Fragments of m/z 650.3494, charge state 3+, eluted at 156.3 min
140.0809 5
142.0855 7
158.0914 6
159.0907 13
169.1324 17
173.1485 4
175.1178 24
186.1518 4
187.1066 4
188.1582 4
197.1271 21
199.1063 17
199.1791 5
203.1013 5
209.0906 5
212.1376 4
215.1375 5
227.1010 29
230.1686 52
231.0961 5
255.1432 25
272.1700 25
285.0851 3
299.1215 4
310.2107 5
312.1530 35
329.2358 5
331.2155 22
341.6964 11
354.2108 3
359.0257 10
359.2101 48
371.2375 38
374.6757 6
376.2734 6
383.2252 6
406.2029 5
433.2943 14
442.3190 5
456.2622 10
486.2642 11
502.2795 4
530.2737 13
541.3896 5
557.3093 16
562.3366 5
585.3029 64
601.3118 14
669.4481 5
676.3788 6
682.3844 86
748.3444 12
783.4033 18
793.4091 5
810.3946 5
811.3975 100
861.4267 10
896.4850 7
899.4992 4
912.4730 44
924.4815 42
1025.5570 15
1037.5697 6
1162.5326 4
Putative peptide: [TMT6plex]-EPEPEIITEPVDVPR
Match probability: 99%
Modifications: a TMT 6/10/11-plex tag on the N-terminus
Formula: C84[13C]4H142N19[15N]O29
Monoisotopic mass: 1948.0356 Da
Error: -4.7 ppm
Backbone bonds with an ion: 11 of 14
Taxon: Rattus norvegicus
Order not fixed by the main ion series: P4-E5, T8-E9, P10-V11
Ion assignments: 175.12 = y1; 272.17 = y2; 371.24 = y3; 486.26 = y4; 682.38 = y6; 341.70 = y6++; 912.47 = y8; 1025.56 = y9; 359.21 = b1; 456.26 = b2; 585.30 = b3; 811.40 = b5; 924.48 = b6; 1037.57 = b7; 158.09 = y1-NH3; 255.14 = y2-NH3; 354.21 = y3-NH3; 793.41 = y7-H2O; 331.22 = a1; 557.31 = a3; 783.40 = a5; 896.49 = a6; 169.13 = int PV-CO; 197.13 = int PV; 199.11 = int PE-CO; 203.10 = int TE-CO; 209.09 = int PE-H2O; 215.14 = int IT; 227.10 = int PE; 231.10 = int TE; 312.15 = int PVD; 230.17 = tag ion
Further peaks fit a co-eluting peptide: [TMT6plex]-DGQAM[Oxidation]LWDLNEGK[TMT6plex] (3+, m/z 651.00): 376.27 = y1; 433.29 = y2; 530.27 = b3; 562.34 = y3; 601.31 = b4; 676.38 = y4; 748.34 = b5; 861.43 = b6; 1162.53 = b8

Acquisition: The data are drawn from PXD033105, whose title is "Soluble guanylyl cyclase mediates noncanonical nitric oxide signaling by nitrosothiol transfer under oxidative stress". Organisms in this study: Mus musculus and Rattus norvegicus. Protease for the digest: trypsin. Acquired on Q Exactive HF.